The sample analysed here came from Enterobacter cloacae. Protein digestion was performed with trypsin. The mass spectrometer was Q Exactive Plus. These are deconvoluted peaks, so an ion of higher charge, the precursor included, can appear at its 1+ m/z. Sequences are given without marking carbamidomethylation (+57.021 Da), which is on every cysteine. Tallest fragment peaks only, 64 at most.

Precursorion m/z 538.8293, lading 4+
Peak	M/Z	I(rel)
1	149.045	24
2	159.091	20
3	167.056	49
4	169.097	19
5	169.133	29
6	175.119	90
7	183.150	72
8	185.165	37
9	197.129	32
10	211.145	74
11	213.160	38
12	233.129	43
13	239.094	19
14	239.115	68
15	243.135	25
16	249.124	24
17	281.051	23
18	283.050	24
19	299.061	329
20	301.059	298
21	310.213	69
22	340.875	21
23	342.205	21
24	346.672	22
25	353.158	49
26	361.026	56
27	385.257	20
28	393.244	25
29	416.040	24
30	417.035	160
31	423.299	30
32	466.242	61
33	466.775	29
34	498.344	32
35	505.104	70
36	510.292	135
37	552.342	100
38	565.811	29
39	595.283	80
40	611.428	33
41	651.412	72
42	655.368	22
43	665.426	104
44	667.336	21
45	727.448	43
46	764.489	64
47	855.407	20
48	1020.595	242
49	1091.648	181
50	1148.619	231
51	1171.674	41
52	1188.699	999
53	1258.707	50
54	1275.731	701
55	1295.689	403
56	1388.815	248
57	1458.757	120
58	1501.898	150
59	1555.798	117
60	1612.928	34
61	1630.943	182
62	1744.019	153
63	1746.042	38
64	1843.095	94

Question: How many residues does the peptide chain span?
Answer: Residues: 19.

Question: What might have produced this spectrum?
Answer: VPLVLELLSPAHRPLQITR (prob. 99%)

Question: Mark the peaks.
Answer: 175.12 (y1) | 727.45 (y6) | 340.88 (y8(3+)) | 1091.65 (y9) | 1188.70 (y10) | 1275.73 (y11) | 1388.82 (y12) | 1501.90 (y13) | 1630.94 (y14) | 1744.02 (y15) | 1843.10 (y16) | 197.13 (b2) | 310.21 (b3) | 651.41 (b6) | 764.49 (b7) | 1171.67 (y10-NH3) | 1258.71 (y11-NH3) | 1612.93 (y14-H2O) | 1746.04 (b16-H2O) | 169.13 (a2) | 169.10 (PA internal) | 183.15 (PL-CO internal) | 185.17 (LV-CO internal) | 211.15 (PL internal) | 213.16 (LV internal) | 243.14 (LE internal) | 342.21 (VLE internal) | 423.30 (PLVL internal) | 552.34 (PLVLE internal) | 665.43 (PLVLEL internal)

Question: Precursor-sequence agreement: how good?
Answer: The calculated m/z equals 538.8296; accordingly, the error equals -0.5 ppm.

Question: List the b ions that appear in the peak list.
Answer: b2, b3, b6 and b7.

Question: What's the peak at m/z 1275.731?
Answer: m/z 1275.731 is assigned as y11, that is, the last 11 residues (SPAHRPLQITR), charge 1+.

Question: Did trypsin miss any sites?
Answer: No missed sites.